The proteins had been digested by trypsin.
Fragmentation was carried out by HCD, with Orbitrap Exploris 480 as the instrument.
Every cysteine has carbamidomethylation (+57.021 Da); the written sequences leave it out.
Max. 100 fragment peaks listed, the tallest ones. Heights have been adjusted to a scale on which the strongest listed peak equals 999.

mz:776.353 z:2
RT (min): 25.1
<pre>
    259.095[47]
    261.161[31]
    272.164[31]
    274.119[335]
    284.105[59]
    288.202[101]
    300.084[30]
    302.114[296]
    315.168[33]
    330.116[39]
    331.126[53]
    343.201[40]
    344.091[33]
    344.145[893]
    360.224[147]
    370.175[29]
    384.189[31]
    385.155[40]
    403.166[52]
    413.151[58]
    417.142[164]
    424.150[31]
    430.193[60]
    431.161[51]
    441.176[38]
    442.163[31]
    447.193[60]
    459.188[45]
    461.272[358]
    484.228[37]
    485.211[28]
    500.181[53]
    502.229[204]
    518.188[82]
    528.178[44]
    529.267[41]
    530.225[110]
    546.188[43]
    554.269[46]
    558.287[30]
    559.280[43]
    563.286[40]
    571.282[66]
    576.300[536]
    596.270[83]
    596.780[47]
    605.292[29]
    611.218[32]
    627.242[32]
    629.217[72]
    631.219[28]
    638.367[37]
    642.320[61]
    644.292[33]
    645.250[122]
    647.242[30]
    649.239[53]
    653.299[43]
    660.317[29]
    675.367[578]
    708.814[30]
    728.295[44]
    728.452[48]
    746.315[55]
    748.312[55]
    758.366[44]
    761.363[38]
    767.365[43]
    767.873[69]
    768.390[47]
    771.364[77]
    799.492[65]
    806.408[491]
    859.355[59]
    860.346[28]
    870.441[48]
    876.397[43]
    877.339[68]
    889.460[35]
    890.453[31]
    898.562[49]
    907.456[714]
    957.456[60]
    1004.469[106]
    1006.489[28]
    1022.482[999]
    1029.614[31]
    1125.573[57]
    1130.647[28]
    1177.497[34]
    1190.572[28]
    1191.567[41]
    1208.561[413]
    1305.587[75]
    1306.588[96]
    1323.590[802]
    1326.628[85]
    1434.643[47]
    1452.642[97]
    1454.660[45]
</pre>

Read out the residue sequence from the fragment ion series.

Taking the precursor at m/z 776.353 with its charge of 2+, we get a neutral mass of 1550.691 Da.

Take water plus a proton (19.018) as the start and read the y series from the C-terminus:
y 360.224: +341.206 = a gap (residues unknown)
y 461.272: +101.048 = T
y 576.300: +115.028 = D
y 675.367: +99.067 = V
y 806.408: +131.041 = M
y 907.456: +101.048 = T
y 1022.482: +115.026 = D
y 1208.561: +186.079 = W
y 1323.590: +115.029 = D
y 1452.642: +129.052 = E
Whole peptide (MH+) minus the last y ion: 99.06 = V

The b-ion series, read from the N-terminus, with a start of 1.007 (one proton):
b 344.145: +343.138 = a gap (residues unknown)
b 530.225: +186.080 = W
b 645.250: +115.025 = D
b 877.339: +232.089 = a gap that may be M + T (this step gives no order)

Sequence with mass gaps: VEDWDTMVDT(341.206 Da).

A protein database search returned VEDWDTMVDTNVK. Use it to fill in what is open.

341.206: NVK, 341.206 by calculation
The whole peptide comes to 1550.692 Da, against 1550.691 measured.

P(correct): 99%
Ion assignments:
ion	m/z
y3	360.224
y4	461.272
y5	576.300
y6	675.367
y7	806.408
y8	907.456
y9	1022.482
y10	1208.561
y11	1323.590
y12	1452.642
b3	344.145
b4	530.225
b5	645.250
b7	877.339
y3-NH3	343.201
y5-H2O	558.287
y9-H2O	1004.469
y10-NH3^2	596.270
y11-H2O	1305.587
y11-H2O^2	653.299
b5-H2O	627.242
b6-H2O	728.295
a4	502.229
DW-CO internal	274.119
DW internal	302.114
TNV internal	315.168
DTN internal	331.126
DWD internal	417.142
VDTN internal	430.193
DTMV internal	447.193
DWDT internal	518.188
EDWD internal	546.188
y11-H2O isotope	1306.588